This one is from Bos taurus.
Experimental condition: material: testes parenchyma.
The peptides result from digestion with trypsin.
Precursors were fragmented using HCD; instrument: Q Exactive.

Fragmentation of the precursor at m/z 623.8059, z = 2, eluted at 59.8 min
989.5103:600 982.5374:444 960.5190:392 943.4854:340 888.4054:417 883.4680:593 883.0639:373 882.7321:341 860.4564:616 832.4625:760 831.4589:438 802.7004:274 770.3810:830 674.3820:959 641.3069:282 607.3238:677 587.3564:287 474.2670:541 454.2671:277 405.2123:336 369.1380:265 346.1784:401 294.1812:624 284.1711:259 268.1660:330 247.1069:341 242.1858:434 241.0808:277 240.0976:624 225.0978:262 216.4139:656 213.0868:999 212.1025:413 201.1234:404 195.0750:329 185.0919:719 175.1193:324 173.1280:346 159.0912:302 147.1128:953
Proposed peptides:
1) EQEWSLAVER (99%)
PTMs: none | Intensity explained: 28% | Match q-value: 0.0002 | Organism: Bos taurus | Observed mass: 1245.597 Da | Residues whose order the peaks leave open: E1-Q2, A7-E9
What each peak is:
m/z 175.1193: y1
m/z 474.2670: y4
m/z 587.3564: y5
m/z 294.1812: y5++
m/z 674.3820: y6
m/z 860.4564: y7
m/z 989.5103: y8
m/z 240.0976: b2-H2O
m/z 241.0808: b2-NH3
m/z 369.1380: b3-H2O
m/z 159.0912: imm W